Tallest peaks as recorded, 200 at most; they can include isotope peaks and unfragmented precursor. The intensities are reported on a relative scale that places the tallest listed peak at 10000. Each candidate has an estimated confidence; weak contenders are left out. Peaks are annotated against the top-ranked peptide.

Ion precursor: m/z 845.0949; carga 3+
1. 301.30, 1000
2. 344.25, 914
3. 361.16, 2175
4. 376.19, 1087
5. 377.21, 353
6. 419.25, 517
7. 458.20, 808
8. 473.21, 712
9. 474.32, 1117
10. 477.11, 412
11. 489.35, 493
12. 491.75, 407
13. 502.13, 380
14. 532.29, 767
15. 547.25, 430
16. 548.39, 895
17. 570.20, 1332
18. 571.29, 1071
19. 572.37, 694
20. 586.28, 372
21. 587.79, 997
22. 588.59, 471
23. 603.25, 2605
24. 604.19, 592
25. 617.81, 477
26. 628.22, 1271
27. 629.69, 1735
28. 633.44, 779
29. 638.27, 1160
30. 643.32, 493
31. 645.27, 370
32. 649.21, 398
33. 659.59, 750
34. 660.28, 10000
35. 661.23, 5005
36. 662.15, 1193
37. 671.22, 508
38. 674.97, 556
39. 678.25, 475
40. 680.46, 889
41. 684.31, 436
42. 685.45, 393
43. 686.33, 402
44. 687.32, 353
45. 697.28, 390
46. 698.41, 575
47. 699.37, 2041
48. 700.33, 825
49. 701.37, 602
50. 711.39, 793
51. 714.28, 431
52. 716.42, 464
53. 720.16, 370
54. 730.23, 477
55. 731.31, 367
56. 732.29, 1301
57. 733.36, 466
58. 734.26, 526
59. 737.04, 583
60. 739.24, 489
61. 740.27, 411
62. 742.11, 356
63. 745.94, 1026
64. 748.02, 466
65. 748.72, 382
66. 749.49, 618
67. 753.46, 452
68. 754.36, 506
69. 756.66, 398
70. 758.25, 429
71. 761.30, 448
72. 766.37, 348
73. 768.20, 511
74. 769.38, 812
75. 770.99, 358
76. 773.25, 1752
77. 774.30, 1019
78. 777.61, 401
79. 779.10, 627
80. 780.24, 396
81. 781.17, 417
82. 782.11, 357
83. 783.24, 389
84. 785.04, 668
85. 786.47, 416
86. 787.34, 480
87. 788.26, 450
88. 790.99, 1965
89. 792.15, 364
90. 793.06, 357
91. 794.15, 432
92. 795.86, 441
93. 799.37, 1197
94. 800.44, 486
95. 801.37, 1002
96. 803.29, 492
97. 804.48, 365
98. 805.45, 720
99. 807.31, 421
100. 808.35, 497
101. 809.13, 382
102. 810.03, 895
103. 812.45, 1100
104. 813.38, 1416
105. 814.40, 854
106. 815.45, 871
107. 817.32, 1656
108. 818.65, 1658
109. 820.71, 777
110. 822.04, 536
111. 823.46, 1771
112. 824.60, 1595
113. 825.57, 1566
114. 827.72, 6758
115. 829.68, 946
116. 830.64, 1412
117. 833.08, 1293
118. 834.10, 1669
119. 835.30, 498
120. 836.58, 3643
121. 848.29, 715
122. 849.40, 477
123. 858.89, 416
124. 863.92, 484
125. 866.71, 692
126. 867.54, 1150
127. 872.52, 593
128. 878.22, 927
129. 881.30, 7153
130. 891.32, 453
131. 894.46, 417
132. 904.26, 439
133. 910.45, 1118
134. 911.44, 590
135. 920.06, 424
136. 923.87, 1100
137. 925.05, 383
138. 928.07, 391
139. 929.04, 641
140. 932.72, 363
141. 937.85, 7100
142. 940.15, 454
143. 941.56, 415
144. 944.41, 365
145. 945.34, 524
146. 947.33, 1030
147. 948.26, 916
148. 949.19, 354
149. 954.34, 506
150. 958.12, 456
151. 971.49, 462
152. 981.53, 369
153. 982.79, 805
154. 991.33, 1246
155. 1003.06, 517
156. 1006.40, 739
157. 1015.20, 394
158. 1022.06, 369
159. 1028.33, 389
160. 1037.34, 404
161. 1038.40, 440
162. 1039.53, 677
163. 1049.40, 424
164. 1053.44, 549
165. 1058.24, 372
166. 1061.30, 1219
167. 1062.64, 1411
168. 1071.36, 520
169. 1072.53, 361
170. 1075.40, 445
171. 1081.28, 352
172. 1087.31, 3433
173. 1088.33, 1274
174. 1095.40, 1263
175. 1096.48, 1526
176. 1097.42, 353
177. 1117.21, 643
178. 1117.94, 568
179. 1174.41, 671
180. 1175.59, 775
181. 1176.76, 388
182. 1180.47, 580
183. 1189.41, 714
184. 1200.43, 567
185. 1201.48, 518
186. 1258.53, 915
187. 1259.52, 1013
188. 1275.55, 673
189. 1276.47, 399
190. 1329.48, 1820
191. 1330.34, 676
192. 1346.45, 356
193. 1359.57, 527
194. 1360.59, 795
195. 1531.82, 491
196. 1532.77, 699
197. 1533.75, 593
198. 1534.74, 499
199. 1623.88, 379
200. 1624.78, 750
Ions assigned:
- 419.25: y3 +PFR
- 660.28: y6 +PGS
- 773.25: y7 +I
- 910.45: y8 +H
- 981.53: y9 +A
- 1038.40: y10 +G
- 1095.40: y11 +G
- 548.39: y11 2+
- 1258.53: y12 +Y
- 629.69: y12 2+
- 1359.57: y13 +T
- 680.46: y13 2+
- 982.79: y18 2+
- 301.30: b1 +(+229.16)-A
- 570.20: b4 +PGD
- 848.29: b6 +YD
- 947.33: b7 +V
- 1061.30: b8 +N
- 1174.41: b9 +I
- 1275.55: b10 +T
- 812.45: b14 2+
- 881.30: b15 2+ +H
- 937.85: b16 2+ +I
- 661.23: y6 M+1
- 774.30: y7 M+1
- 849.40: b6 M+1
- 911.44: y8 M+1
- 1276.47: b10 M+1
Possible identities:
1. (+229.16)-APGDYDVNITYGGAHIPGSPFR: 99%
PTMs: a TMT 6/10/11-plex tag on the N-terminus | Molecular formula: C112[13C]4H170N29[15N]O34 | Theoretical neutral mass: 2532.2600 Da | Precursor error: +1.1 ppm | Taxon: Homo sapiens | Specificity: one end was not made by the enzyme | Residues the ladder does not order: P2-D4, Y5-D6, P17-S19, P20-R22

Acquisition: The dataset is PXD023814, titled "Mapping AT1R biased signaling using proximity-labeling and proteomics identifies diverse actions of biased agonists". Biological source: Homo sapiens. The sample: material: cells (streptavidin-enriched proximity-labeled proteins); genotype: doxycycline-inducible AT1R-APEX overexpression; extract: biotin-streptavidin enrichment; method: TMT multiplexed labeling, Orbitrap. Protease used: trypsin. The method of fragmentation was CID. Low-resolution MS/MS; allow 0.5 m/z on fragment masses.